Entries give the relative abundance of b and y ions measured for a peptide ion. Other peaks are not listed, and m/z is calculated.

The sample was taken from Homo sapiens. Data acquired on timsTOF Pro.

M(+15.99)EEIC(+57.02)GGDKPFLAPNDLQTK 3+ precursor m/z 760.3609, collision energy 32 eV
```text
• 277.085 : 44 (b2)
• 376.219 : 40 (y3)
• 406.128 : 100 (b3)
• 408.217 : 40 (y7²⁺)
• 443.735 : 31 (y8²⁺)
• 489.303 : 30 (y4)
• 518.707 : 33 (b9²⁺)
• 519.212 : 77 (b4)
• 567.234 : 22 (b10²⁺)
• 573.811 : 33 (y10²⁺)
• 604.330 : 35 (y5)
• 622.338 : 29 (y11²⁺)
• 640.768 : 15 (b11²⁺)
• 679.243 : 27 (b5)
• 686.385 : 48 (y12²⁺)
• 697.310 : 31 (b12²⁺)
• 718.373 : 23 (y6)
• 732.828 : 40 (b13²⁺)
• 736.264 : 31 (b6)
• 743.899 : 35 (y13²⁺)
• 793.286 : 28 (b7)
• 800.920 : 33 (y15²⁺)
• 815.426 : 59 (y7)
• 880.935 : 72 (y16²⁺)
• 886.463 : 27 (y8)
• 908.312 : 15 (b8)
• 937.477 : 62 (y17²⁺)
• 999.547 : 35 (y9)
• 1001.999 : 33 (y18²⁺)
• 1036.407 : 6 (b9)
• 1066.520 : 40 (y19²⁺)
• 1243.668 : 14 (y11)
```

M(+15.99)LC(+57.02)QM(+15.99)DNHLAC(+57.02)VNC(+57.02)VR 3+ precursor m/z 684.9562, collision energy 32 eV
```text
• 261.127 : 56 (b2)
• 274.187 : 44 (y2)
• 404.184 : 38 (y6²⁺)
• 421.157 : 93 (b3)
• 434.218 : 44 (y3)
• 531.694 : 19 (b8²⁺)
• 548.261 : 68 (y4)
• 549.216 : 23 (b4)
• 564.774 : 80 (y9²⁺)
• 588.236 : 57 (b9²⁺)
• 621.795 : 51 (y10²⁺)
• 623.754 : 77 (b10²⁺)
• 647.329 : 81 (y5)
• 679.309 : 89 (y11²⁺)
• 696.251 : 56 (b5)
• 703.770 : 23 (b11²⁺)
• 752.826 : 63 (y12²⁺)
• 807.360 : 100 (y6)
• 810.325 : 39 (b13²⁺)
• 811.278 : 10 (b6)
• 816.856 : 42 (y13²⁺)
• 878.397 : 51 (y7)
• 890.341 : 52 (b14²⁺)
• 896.871 : 49 (y14²⁺)
• 925.321 : 18 (b7)
• 953.413 : 61 (y15²⁺)
• 991.481 : 46 (y8)
• 1128.540 : 23 (y9)
```

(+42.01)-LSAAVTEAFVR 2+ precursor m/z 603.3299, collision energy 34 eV
```text
• 314.171 : 25 (b3)
• 385.208 : 49 (b4)
• 421.256 : 32 (y3)
• 492.293 : 7 (y4)
• 621.336 : 50 (y5)
• 722.383 : 62 (y6)
• 785.404 : 17 (b8)
• 821.452 : 100 (y7)
• 892.489 : 91 (y8)
• 963.526 : 27 (y9)
• 1050.558 : 59 (y10)
```

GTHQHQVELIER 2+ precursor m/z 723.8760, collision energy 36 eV
```text
• 417.246 : 100 (y3)
• 424.194 : 38 (b4)
• 530.330 : 62 (y4)
• 561.253 : 45 (b5)
• 659.372 : 72 (y5)
• 689.311 : 62 (b6)
• 758.441 : 36 (y6)
• 788.380 : 23 (b7)
• 886.499 : 45 (y7)
• 917.422 : 52 (b8)
• 1023.558 : 60 (y8)
• 1151.617 : 12 (y9)
```

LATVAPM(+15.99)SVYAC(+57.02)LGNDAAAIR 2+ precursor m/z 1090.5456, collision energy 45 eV
```text
• 286.176 : 62 (b3)
• 456.282 : 30 (b5)
• 787.402 : 34 (b8)
• 787.406 : 93 (y8)
• 886.470 : 82 (b9)
• 1131.557 : 100 (y11)
```

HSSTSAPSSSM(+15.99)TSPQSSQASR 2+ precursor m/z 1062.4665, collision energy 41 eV
```text
• 262.151 : 100 (y2)
• 333.188 : 38 (y3)
• 413.178 : 59 (b4)
• 500.210 : 40 (b5)
• 571.247 : 33 (b6)
• 635.311 : 45 (y6)
• 755.332 : 16 (b8)
• 1264.511 : 41 (b13)
• 1369.601 : 33 (y13)
• 1553.686 : 35 (y15)
```

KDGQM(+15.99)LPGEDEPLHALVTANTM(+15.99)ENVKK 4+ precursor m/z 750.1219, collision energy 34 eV
```text
• 275.208 : 8 (y2)
• 429.209 : 49 (b4)
• 433.226 : 89 (y7²⁺)
• 488.319 : 29 (y4)
• 576.245 : 28 (b5)
• 617.362 : 47 (y5)
• 625.824 : 37 (y11²⁺)
• 682.366 : 34 (y12²⁺)
• 689.329 : 28 (b6)
• 717.885 : 39 (y13²⁺)
• 764.397 : 37 (y6)
• 782.359 : 32 (b14²⁺)
• 786.381 : 100 (b7)
• 786.414 : 44 (y14²⁺)
• 874.420 : 46 (b16²⁺)
• 891.483 : 35 (y16²⁺)
• 923.954 : 76 (b17²⁺)
• 956.004 : 23 (y17²⁺)
• 974.478 : 8 (b18²⁺)
• 979.488 : 40 (y8)
• 1050.525 : 15 (y9)
• 1067.018 : 7 (b20²⁺)
• 1078.039 : 36 (y19²⁺)
• 1087.472 : 33 (b10)
• 1211.618 : 57 (y22²⁺)
• 1216.515 : 22 (b11)
```